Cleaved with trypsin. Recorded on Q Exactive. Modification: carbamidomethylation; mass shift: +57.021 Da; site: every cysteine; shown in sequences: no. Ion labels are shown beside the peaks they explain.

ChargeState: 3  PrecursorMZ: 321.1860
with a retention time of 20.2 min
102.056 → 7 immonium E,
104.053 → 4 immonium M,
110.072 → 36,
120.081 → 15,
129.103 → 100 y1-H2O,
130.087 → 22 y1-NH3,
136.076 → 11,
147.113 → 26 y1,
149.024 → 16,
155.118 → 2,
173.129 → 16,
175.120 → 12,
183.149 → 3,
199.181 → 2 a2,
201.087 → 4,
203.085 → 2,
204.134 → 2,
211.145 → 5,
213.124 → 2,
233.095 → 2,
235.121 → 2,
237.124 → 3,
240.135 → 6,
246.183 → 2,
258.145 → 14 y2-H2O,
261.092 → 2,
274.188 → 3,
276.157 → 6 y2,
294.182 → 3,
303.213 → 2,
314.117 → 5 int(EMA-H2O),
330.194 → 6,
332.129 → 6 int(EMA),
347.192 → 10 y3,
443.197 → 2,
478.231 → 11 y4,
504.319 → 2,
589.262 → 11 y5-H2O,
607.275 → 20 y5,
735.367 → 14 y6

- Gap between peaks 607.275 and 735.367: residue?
  Spacing 128.092 -> lysine (K), residue mass 128.095.

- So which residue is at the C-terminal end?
  Lysine, K.

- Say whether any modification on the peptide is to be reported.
  No modification to report.

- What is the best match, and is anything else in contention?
  IIKEMAEK
Confidence: very strong
Other contenders: none in contention

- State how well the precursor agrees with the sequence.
  The error is +4.9 ppm, given a calculated m/z of 321.1844.